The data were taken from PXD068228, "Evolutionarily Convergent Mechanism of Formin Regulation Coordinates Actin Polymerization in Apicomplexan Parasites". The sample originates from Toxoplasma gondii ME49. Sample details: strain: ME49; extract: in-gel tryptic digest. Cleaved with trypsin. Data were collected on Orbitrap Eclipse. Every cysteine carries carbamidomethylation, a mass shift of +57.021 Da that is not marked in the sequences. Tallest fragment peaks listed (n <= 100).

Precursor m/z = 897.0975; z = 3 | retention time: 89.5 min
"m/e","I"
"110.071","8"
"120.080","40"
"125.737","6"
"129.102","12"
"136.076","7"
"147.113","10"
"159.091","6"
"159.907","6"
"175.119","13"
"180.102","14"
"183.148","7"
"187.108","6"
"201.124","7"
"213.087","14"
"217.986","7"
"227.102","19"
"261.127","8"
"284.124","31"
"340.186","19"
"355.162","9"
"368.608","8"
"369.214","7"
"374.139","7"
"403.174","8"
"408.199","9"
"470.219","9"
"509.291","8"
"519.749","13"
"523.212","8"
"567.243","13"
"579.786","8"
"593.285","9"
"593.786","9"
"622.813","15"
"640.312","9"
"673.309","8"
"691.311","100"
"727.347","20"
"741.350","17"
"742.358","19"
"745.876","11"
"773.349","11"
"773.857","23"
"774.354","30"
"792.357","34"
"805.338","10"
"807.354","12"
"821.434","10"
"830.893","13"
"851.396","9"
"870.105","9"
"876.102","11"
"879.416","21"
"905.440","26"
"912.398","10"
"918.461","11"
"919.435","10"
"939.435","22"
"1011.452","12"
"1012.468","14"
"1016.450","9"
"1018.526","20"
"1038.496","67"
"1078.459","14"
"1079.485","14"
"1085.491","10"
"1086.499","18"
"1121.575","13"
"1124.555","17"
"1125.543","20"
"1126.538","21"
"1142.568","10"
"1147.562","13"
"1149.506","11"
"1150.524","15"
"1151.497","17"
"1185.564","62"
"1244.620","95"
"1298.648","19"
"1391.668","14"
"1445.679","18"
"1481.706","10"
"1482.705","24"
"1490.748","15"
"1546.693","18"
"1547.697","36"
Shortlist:
* LM[+15.9949]IHESPDVFIM[+15.9949]PELLTPATCDK (prob. 90%)
PTMs: oxidation on M2 and oxidation on M12; Molecular formula: C118H189N27O38S3; Theoretical neutral mass: 2688.2849 Da; Error: -5.3 ppm; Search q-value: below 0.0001; Source protein: Oxidoreductase, 2OG-Fe(II) oxygenase family protein (TGME49_290920, S8G8I7); Position in protein: 477-499; Taxon: Toxoplasma gondii; Observed mass: 2688.271 Da
Peak identities: 147.11 y1 | 691.31 y6 | 792.36 y7 | 905.44 y8 | 1018.53 y9 | 1147.56 y10 | 1244.62 y11 | 622.81 y11²⁺ | 1391.67 y12 | 261.13 b2 | 640.31 b5 | 727.35 b6 | 939.44 b8 | 470.22 b8²⁺ | 1038.50 b9 | 519.75 b9²⁺ | 1185.56 b10 | 593.29 b10²⁺ | 1298.65 b11 | 1445.68 b12 | 129.10 y1-H2O | 774.35 y7-H2O | 213.09 internal PD | 227.10 internal PE | 340.19 internal PEL | 374.14 internal M[+15.9949]PE | 110.07 immonium H | 120.08 immonium F | 593.79 b10²⁺ 13C